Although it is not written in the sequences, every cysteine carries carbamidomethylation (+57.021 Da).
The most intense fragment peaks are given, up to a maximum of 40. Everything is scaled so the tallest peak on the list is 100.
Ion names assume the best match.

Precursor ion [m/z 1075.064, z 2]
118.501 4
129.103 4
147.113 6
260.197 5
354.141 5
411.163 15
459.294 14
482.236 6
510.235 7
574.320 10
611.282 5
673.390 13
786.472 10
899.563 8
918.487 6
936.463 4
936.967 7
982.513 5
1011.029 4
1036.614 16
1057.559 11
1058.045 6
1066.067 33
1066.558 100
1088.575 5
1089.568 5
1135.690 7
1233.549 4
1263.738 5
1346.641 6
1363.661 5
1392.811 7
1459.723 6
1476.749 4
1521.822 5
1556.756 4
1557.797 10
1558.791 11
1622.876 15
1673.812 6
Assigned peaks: 147.113 [y1] | 260.197 [y2] | 459.294 [y4] | 574.320 [y5] | 673.390 [y6] | 786.472 [y7] | 899.563 [y8] | 1036.614 [y9] | 1135.690 [y10] | 1263.738 [y11] | 1521.822 [y13] | 1622.876 [y14] | 918.487 [y17 2+] | 982.513 [y19 2+] | 1011.029 [y20 2+] | 1363.661 [b14] | 1476.749 [b15] | 129.103 [y1-H2O] | 354.141 [b5-NH3] | 411.163 [b6-NH3] | 510.235 [b7-NH3] | 611.282 [b8-NH3] | 1233.549 [b13-NH3] | 1346.641 [b14-NH3] | 1459.723 [b15-NH3] | 1557.797 [b16-H2O] | 1558.791 [b16-NH3] | 1673.812 [b17-NH3] | 936.463 [b19-H2O 2+] | 936.967 [b19-NH3 2+] | 1066.067 [p-H2O 2+] | 1066.558 [p-NH3 2+]
Assignment: QGGAGGVTEEQVHLIVDQALK
Confidence in the match: 0.99
Also possible: none
Modifications: none
Calculated mass: 2148.1175 Da
Intensity explained: 88%
Protein match: Sad1 and UNC84 domain containing 2 (SUN2, A0A8V0YMK5)
Observed mass: 2148.113 Da
Residues the ladder does not order: G3-A4, G5-V7, Q18-A19

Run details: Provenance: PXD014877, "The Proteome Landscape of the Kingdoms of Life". Sample details: organism: Gallus gallus; fraction: high-pH fraction 7. Enzyme used for proteolysis: trypsin. Fragmentation by HCD; spectra measured on Q Exactive.